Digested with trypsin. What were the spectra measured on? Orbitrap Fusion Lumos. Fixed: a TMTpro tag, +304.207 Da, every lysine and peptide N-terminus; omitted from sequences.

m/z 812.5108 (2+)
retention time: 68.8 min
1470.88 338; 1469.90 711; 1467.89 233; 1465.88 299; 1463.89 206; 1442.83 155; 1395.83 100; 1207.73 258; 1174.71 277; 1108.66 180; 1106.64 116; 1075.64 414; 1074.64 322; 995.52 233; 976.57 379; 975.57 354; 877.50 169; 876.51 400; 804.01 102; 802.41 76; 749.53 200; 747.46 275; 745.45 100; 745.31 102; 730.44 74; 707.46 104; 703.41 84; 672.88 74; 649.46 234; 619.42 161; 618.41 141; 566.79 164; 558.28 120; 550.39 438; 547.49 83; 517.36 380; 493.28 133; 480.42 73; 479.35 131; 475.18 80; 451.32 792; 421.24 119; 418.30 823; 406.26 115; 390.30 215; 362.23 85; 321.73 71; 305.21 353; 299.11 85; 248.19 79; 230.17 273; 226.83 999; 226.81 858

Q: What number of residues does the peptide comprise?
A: 9 amino acid residues.

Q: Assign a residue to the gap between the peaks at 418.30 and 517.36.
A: The interval measures 99.06 and matches valine (V), residue mass 99.07.

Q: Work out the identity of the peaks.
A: b1 (418.30), y1 (451.32), y2 (550.39), b7 isotope (1075.64), b5 (876.51), b2 (517.36), b6 isotope (976.57), b6 (975.57), whole tag (305.21), b7 (1074.64), b4 (747.46), y3 (649.46), a1 (390.30), b3 (618.41)

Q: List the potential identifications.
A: IVTEEVVVK
Probability correct: 99%

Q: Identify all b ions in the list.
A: b1, b2, b3, b4, b5, b6 and b7.